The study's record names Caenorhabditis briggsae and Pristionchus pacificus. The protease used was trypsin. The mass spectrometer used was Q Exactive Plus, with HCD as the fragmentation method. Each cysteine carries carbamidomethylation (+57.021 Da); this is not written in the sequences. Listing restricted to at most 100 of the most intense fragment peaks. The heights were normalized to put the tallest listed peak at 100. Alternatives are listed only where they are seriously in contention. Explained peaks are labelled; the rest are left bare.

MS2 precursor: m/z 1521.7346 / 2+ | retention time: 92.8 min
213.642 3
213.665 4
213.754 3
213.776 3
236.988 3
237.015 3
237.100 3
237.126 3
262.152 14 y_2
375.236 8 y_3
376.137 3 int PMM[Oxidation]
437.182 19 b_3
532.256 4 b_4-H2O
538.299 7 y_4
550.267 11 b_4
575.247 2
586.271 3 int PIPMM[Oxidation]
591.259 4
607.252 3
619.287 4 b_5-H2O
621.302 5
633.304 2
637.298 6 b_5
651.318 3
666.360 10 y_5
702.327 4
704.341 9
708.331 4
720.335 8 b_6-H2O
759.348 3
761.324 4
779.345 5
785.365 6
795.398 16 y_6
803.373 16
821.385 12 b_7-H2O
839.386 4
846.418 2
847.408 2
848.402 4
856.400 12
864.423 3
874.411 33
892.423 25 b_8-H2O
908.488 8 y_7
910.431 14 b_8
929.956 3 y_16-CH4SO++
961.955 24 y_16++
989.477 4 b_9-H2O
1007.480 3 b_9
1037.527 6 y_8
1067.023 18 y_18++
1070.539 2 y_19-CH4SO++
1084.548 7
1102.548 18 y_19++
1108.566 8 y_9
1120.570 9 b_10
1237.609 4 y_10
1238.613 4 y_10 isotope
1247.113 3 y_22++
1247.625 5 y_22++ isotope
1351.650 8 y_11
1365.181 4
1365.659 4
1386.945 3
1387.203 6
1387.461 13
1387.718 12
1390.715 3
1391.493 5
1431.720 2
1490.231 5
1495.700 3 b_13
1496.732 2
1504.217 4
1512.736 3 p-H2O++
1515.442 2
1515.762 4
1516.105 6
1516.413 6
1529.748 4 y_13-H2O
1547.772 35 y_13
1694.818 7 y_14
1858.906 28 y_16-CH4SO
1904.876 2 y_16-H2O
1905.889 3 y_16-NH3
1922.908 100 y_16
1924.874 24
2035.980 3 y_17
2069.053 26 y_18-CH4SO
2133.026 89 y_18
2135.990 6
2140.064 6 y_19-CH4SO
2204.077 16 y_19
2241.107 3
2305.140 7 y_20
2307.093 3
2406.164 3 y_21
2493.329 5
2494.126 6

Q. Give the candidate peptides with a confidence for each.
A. SYWLSTTAPIPMM[Oxidation]PVNEAEIEQYISR
Assignment confidence: strong

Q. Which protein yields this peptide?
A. Let-2 (WBGene00107315, A0A2A6C679, Pristionchus pacificus), residues 1602 to 1627.

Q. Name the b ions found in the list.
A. b3, b4, b5, b8, b9, b10 and b13.

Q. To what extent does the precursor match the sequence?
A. m/z calculated: 1521.7330. Resulting error: +1.1 ppm.